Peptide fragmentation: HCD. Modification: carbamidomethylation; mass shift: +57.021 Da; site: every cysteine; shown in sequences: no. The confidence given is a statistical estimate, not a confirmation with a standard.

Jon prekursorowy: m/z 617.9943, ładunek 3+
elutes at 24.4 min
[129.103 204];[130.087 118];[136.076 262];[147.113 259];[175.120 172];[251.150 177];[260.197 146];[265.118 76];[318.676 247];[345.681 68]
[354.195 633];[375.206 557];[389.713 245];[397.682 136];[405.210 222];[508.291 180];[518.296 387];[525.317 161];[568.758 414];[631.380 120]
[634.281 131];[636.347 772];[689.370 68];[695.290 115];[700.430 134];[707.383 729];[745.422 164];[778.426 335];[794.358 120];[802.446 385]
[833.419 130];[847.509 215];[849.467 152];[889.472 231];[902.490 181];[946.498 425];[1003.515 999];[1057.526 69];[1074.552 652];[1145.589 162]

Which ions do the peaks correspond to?
1003.515 = y10; 636.347 = b6; 707.383 = b7; 1074.552 = y11; 354.195 = b7++; 946.498 = y9; 518.296 = y4; 802.446 = y7; 778.426 = b8; 318.676 = b6++; 389.713 = b8++; 889.472 = y8; 405.210 = y3; 508.291 = b5; 251.150 = b2; 175.120 = y1; 745.422 = y6; 1145.589 = y12; 849.467 = b9; 631.380 = y5; 1057.526 = y11-NH3; 689.370 = b7-H2O; 345.681 = b7-NH3++

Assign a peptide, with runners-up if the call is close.
HLTVGQAAAGGSGNLLTER
Match confidence: 99%

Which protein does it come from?
Plakophilin-2 (PKP2, Q99959), residues 318 to 336.

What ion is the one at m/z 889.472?
The ion observed at m/z 889.472 is y8. It represents the last 8 residues (SGNLLTER), charge 1+.

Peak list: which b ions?
b2, b5, b6, b7, b8 and b9.